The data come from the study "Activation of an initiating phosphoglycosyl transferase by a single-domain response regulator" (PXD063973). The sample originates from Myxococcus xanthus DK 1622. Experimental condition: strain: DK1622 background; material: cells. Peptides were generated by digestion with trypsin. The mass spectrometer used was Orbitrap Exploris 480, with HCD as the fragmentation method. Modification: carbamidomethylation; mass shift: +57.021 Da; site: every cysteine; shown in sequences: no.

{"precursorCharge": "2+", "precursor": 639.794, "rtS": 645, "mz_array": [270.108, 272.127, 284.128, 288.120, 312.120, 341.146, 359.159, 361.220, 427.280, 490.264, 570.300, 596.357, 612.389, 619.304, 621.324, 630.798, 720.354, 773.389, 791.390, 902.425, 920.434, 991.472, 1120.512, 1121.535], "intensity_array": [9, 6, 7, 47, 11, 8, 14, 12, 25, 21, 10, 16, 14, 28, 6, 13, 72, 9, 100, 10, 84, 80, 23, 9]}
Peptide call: SAEAEATEESVR
Match confidence: confident, 99%
Explained intensity: 81%
Cleavages seen: 8 of 11
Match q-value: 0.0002
Source protein: Conserved domain protein (MXAN_5701, Q1D0I4)
Species: Myxococcus xanthus
Precursor neutral mass: 1277.573 Da
Specificity: one end was not made by the enzyme
Residues the ladder does not order: S1-A2, S10-R12
What each peak is:
270.108,b3-18
272.127,int. AEA
288.120,b3
341.146,b4-18
359.159,b4
361.220,y3
490.264,y4
619.304,y5
720.354,y6
791.390,y7
902.425,y8-18
920.434,y8
991.472,y9
1120.512,y10